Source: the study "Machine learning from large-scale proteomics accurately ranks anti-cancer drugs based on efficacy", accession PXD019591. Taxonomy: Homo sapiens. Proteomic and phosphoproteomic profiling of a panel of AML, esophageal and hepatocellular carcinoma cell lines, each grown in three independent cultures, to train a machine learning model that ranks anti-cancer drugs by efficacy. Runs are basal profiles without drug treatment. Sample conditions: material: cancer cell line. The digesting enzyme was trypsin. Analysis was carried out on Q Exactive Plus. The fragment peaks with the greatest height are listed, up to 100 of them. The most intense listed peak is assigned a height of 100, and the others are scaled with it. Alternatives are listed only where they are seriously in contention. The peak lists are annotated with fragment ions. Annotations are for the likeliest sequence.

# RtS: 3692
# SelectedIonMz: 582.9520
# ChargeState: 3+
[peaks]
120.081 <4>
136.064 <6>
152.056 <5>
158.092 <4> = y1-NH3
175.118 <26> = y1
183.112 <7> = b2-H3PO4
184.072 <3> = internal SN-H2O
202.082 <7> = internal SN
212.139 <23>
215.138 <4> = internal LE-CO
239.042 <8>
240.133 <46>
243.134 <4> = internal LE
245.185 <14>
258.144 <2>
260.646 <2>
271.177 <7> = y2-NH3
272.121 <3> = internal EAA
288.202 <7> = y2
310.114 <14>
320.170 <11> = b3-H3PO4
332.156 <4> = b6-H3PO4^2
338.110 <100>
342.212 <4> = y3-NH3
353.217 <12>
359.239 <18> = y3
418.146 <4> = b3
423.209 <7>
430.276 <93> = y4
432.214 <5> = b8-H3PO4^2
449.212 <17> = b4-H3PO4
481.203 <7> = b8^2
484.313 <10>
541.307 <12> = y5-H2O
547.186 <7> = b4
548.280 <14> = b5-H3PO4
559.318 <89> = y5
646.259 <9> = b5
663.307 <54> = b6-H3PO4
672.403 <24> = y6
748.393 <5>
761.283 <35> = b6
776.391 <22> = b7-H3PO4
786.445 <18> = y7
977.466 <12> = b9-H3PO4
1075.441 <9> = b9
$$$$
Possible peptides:
1. S(ph)IHEVDISNLEAALR [99%]
Elemental formula: C71H120N21O28P
Theoretical neutral mass: 1745.8349 Da
Precursor mass error: -0.4 ppm
Backbone bonds with an ion: 11 of 14
Measured neutral mass: 1745.834 Da
Order not shown by the fragments: S1-H3, I7-S8